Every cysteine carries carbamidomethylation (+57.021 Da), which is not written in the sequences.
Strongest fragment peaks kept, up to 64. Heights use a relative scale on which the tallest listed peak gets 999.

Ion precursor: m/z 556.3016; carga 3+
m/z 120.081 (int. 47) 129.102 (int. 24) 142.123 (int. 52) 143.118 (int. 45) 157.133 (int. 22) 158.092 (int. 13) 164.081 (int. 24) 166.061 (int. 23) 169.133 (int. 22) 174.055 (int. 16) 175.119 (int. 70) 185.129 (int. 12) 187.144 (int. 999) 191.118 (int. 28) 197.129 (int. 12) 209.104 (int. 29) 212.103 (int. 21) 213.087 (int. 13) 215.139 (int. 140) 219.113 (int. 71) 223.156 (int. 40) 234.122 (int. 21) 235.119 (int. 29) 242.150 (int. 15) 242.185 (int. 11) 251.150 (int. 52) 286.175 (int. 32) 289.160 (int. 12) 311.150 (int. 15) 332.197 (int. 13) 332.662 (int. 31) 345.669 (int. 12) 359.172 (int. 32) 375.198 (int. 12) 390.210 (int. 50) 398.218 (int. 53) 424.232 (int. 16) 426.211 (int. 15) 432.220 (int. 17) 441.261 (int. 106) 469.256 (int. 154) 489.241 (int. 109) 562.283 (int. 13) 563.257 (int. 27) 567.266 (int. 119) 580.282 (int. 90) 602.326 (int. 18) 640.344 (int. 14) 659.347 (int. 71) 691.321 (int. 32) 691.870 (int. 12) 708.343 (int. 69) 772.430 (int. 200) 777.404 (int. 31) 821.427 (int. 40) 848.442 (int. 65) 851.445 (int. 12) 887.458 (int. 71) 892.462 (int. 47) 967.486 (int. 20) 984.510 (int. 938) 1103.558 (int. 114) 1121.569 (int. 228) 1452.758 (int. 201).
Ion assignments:
| m/z | ion |
|---|---|
| 175.12 | y1 |
| 375.20 | y3 |
| 432.22 | y4 |
| 489.24 | y5 |
| 602.33 | y6 |
| 659.35 | y7 |
| 772.43 | y8 |
| 887.46 | y9 |
| 984.51 | y10 |
| 1121.57 | y11 |
| 1452.76 | y14 |
| 215.14 | b2 |
| 286.18 | b3 |
| 158.09 | y1-NH3 |
| 967.49 | y10-NH3 |
| 1103.56 | y11-H2O |
| 197.13 | b2-H2O |
| 187.14 | a2 |
| 157.13 | internal IA-CO |
| 185.13 | internal IA |
| 191.12 | internal AF-CO |
| 213.09 | internal PD |
| 219.11 | internal AF |
| 223.16 | internal IH-CO |
| 235.12 | internal HP |
| 251.15 | internal IH |
| 332.20 | internal IAF |
| 398.22 | internal FIH |
| 469.26 | internal AFIH |
| 120.08 | F immonium |
Possible identities: {"TIAFIHPDLGIGGAER": "99%"}
PTMs: none
Intensity explained: 77%
Bond coverage: 12 of 15
Protein: Alpha-1,3/1,6-mannosyltransferase ALG2 (ALG2, P43636)
Measured neutral mass: 1665.883 Da
Stretches of unproven order: T1-I2, F4-I5, A14-E15

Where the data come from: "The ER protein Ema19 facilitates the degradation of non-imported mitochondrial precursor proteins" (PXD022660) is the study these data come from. The study's record names Chlamydomonas reinhardtii and Saccharomyces cerevisiae. Experimental condition: material: cell lysate; medium: full medium with 2% glucose; extract: GFP-Trap co-immunoprecipitation, on-bead tryptic digest. Protease for the digest: trypsin. Acquired on Q Exactive HF. The peak lists were processed by MaxQuant, which moves fragments of known charge to their 1+ m/z.